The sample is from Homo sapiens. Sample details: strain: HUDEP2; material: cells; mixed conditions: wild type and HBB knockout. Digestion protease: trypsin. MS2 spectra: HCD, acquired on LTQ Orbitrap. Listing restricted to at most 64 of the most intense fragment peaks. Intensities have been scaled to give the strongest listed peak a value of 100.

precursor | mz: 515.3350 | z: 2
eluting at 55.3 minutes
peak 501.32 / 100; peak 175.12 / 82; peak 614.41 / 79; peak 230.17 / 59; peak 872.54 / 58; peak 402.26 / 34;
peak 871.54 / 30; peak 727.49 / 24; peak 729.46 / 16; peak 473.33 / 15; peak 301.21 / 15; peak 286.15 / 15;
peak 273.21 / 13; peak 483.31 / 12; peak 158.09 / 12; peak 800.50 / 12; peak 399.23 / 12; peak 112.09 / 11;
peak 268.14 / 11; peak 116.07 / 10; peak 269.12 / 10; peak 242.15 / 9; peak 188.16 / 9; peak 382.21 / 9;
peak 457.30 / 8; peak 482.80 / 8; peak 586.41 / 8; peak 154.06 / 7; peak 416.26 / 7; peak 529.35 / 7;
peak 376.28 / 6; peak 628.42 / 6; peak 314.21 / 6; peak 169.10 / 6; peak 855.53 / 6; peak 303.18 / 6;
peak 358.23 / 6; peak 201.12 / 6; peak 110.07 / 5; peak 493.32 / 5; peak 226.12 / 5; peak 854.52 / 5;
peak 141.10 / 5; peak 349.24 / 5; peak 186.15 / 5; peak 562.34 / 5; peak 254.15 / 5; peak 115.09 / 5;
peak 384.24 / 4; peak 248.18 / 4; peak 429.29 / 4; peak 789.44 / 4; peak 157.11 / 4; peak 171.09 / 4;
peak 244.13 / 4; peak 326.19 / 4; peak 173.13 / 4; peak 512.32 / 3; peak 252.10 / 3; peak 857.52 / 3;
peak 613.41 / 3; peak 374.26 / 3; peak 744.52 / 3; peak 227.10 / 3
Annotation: 112.09: immonium R-NH3; 157.11: y1-H2O; 158.09: y1-NH3; 173.13: internal TV-CO; 175.12: y1; 201.12: internal TV; 230.17: tag ion; 242.15: internal LQ; 273.21: a1; 286.15: y2-NH3; 301.21: b1; 303.18: y2; 314.21: internal TVI; 374.26: a2; 384.24: b2-H2O; 399.23: y3-NH3; 402.26: b2; 416.26: y3; 473.33: a3; 483.31: b3-H2O; 501.32: b3; 512.32: y4-NH3; 529.35: y4; 586.41: a4; 614.41: b4; 628.42: y5; 727.49: b5; 729.46: y6
Candidate sequences:
* (tmt)-ATVILQR (prob. 99%)
Bonds covered: 6 of 6
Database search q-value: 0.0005
From protein: Abnormal spindle-like microcephaly-associated protein (ASPM, Q8IZT6)
Location: 1445-1451
Taxon: Homo sapiens
Precursor neutral mass: 1028.655 Da
Residues whose order the peaks leave open: none